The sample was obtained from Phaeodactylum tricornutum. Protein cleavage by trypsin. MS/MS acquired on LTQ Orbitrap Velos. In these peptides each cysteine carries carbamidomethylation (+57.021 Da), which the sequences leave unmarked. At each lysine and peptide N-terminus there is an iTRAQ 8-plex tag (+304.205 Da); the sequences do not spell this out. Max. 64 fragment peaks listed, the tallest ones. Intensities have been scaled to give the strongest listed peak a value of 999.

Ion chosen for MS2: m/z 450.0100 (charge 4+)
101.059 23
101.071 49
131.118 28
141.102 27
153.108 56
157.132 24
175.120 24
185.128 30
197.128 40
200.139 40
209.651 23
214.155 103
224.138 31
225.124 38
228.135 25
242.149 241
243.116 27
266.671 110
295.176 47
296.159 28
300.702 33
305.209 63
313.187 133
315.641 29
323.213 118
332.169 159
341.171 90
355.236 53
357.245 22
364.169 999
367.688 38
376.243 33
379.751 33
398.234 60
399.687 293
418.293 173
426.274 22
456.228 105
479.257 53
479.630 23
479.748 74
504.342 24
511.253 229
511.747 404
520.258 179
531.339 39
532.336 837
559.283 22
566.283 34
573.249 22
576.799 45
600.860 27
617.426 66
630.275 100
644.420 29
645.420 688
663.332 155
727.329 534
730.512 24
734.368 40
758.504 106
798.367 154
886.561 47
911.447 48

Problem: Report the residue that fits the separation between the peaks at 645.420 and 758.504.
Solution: A gap of 113.084 fits leucine or isoleucine (L/I), residue mass 113.084.

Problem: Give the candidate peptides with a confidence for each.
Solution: LNLLQLAPGGHM(ox)GR, 0.99

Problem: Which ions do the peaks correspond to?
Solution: 101.071 = imm Q, 157.132 = internal LA-28, 175.120 = y1, 185.128 = internal LA, 200.139 = internal NL-28, 214.155 = internal LQ-28, 228.135 = internal NL, 242.149 = internal LQ, 243.116 = y7^3+, 305.209 = intact tag, 313.187 = internal QLA, 315.641 = y6^2+, 332.169 = y7-64^2+, 364.169 = y7^2+, 367.688 = y8-64^2+, 399.687 = y8^2+, 418.293 = b1, 456.228 = y9^2+, 504.342 = a2, 511.747 = y10-17^2+, 520.258 = y10^2+, 532.336 = b2, 573.249 = y5, 576.799 = y11^2+, 617.426 = a3, 630.275 = y6, 645.420 = b3, 663.332 = y7-64, 727.329 = y7, 730.512 = a4, 734.368 = y8-64, 758.504 = b4, 798.367 = y8, 886.561 = b5, 911.447 = y9

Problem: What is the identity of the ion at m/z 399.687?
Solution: The m/z 399.687 peak is y8^2+, meaning the last 8 residues (APGGHMGR), charge 2+.

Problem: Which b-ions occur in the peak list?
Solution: b1, b2, b3, b4 and b5.